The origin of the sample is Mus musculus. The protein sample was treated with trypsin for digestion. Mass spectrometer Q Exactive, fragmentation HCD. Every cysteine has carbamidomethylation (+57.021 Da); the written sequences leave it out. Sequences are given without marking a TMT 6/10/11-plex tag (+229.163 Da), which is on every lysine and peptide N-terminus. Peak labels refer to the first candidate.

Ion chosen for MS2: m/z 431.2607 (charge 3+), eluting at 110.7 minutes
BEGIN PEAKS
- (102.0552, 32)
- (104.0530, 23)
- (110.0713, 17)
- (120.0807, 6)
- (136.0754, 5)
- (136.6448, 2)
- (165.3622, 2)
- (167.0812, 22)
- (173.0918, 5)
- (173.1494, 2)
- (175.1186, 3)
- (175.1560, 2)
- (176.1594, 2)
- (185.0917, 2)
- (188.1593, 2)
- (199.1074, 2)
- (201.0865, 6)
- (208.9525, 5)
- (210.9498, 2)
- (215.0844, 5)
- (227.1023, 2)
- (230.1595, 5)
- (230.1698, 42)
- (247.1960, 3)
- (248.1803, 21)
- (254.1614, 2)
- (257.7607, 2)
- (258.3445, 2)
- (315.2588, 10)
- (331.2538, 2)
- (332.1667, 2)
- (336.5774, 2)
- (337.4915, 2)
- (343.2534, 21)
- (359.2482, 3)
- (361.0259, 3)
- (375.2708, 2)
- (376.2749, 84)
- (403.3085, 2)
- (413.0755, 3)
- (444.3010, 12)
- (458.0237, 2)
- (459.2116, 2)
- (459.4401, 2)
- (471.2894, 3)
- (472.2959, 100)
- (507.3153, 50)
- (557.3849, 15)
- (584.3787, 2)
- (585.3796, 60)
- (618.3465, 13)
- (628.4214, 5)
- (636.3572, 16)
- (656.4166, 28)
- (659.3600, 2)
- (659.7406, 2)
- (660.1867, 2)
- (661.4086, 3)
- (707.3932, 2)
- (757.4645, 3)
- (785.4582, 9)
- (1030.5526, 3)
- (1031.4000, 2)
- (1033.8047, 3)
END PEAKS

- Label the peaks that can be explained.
  - immonium E, 102.0552
- immonium M, 104.0530
- internal-AE-CO, 173.0918
- internal-AE, 201.0865
- whole tag, 230.1698
- y2++, 254.1614
- a1, 315.2588
- b1, 343.2534
- y1-NH3, 359.2482
- y1, 376.2749
- a2, 444.3010
- b2, 472.2959
- y2, 507.3153
- a3, 557.3849
- b3, 585.3796
- y3-H2O, 618.3465
- a4, 628.4214
- y3, 636.3572
- b4, 656.4166
- y4, 707.3932
- a5, 757.4645
- b5, 785.4582

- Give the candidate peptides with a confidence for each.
  - LELAEMK (secure)

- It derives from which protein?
  c-Myc-binding protein (Mycbp, Q9EQS3), residues 67 to 73.

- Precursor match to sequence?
  m/z calculated: 431.2614. Resulting error: -1.6 ppm.

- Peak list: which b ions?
  b1, b2, b3, b4 and b5.

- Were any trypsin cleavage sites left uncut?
  No missed sites.